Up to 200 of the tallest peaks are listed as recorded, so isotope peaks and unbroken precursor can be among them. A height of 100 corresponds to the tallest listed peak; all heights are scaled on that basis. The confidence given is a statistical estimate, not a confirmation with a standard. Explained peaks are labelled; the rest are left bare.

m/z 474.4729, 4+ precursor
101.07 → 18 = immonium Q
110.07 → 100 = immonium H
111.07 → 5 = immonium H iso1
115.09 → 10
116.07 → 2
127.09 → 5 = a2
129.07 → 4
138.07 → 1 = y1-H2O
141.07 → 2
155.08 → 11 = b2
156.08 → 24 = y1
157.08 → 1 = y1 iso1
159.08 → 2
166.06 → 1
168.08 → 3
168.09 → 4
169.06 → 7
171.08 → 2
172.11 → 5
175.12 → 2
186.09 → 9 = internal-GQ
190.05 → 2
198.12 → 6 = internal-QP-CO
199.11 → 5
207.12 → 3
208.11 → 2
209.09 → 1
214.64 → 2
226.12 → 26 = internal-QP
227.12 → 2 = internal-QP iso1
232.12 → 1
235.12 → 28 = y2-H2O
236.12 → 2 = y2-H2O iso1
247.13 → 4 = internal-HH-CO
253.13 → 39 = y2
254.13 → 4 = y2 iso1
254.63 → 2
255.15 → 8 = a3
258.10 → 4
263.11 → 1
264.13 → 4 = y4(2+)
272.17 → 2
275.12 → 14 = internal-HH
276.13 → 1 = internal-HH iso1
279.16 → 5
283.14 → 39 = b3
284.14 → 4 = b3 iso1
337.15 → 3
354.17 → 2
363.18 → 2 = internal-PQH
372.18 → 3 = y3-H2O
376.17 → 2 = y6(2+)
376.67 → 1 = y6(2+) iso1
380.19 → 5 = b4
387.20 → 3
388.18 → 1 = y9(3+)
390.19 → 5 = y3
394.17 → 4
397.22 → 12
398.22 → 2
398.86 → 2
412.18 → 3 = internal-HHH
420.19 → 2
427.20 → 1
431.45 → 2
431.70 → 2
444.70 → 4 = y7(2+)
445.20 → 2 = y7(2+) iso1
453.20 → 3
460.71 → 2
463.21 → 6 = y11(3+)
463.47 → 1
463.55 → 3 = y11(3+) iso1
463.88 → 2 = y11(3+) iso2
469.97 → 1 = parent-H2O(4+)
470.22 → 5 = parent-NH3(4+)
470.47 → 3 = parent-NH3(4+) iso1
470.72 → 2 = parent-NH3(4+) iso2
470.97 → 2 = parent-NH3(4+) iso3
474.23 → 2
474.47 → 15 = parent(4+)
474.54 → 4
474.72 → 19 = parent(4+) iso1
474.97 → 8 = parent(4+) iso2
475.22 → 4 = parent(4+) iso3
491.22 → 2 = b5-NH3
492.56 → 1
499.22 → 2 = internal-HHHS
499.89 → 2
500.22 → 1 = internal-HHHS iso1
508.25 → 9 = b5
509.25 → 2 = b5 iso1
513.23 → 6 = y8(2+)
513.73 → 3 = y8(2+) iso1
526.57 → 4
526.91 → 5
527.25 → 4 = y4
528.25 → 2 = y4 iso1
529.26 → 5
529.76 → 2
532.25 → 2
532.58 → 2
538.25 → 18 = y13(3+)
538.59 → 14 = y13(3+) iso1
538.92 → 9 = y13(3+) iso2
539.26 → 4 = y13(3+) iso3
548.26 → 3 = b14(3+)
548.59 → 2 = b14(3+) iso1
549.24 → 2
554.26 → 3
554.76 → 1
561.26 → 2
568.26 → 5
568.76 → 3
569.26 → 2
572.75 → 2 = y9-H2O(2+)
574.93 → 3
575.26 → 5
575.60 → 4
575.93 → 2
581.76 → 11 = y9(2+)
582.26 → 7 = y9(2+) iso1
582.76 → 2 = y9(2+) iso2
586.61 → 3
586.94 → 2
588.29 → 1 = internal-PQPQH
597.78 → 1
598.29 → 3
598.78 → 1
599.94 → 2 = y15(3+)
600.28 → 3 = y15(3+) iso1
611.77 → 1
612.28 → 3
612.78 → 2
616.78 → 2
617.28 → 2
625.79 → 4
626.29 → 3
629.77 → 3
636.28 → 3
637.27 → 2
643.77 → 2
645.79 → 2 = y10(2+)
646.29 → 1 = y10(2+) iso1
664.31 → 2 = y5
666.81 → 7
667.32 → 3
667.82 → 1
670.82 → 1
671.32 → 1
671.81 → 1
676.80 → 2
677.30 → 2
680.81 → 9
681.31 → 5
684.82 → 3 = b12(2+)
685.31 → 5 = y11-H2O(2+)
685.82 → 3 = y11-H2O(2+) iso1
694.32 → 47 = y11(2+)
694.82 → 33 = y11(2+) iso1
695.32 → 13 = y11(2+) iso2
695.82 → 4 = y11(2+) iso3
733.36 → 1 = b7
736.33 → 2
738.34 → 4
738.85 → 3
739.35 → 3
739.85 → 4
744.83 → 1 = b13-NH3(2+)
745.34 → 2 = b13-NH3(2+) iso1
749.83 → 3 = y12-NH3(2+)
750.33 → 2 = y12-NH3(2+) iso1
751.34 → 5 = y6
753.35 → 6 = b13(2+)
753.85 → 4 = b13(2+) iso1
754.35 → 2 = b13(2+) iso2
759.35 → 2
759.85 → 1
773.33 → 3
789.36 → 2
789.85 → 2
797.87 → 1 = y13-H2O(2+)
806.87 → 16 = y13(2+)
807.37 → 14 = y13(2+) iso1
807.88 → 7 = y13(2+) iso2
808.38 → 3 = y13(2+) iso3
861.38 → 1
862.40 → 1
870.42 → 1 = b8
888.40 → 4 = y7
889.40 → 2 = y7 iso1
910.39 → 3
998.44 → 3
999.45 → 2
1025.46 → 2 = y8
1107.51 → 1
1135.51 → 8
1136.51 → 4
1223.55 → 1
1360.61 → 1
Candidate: PGQPQPQHHHSHHHPH
P(correct): 99%
Elemental formula: C82H111N33O21
Source protein: FMR1-interacting protein NUFIP2 (NUFIP2, Q7Z417)
Precursor neutral mass: 1893.862 Da
Order taken from the database: none

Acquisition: Origin (species): Homo sapiens. Recorded for this sample: strain: U2OS; material: cells; extract: SUMO-modified peptides enriched; method: Q Exactive HF, fractionated; fraction: fraction 3. How were the ions fragmented? By HCD.